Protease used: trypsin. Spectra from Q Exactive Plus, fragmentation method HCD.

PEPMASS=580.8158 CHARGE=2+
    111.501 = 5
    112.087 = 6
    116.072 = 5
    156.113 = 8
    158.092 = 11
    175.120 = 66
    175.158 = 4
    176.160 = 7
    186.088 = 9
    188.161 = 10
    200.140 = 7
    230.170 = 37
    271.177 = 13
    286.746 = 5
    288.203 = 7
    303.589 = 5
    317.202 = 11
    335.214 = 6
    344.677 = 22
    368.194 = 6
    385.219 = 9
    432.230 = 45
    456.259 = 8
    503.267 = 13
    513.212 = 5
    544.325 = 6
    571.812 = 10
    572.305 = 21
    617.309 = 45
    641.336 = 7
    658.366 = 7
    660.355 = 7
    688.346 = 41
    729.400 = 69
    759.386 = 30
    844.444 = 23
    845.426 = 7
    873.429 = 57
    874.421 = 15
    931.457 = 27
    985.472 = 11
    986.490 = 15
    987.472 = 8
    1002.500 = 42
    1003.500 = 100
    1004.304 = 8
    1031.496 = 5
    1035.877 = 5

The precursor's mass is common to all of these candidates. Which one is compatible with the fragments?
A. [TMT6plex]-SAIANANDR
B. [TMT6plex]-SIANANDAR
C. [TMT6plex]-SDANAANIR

(C)

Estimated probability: 99%
Identified fragments:
112.087	imm. R-NH3
158.092	y1-NH3
175.120	y1
186.088	AN internal
230.170	whole tag
271.177	y2-NH3
288.203	y2
317.202	b1
385.219	y3-NH3
432.230	b2
456.259	y4-NH3
503.267	b3
544.325	y5
571.812	p-H2O^2
572.305	p-NH3^2
617.309	b4
641.336	y6-NH3
658.366	y6
660.355	a5
688.346	b5
729.400	y7
759.386	b6
873.429	b7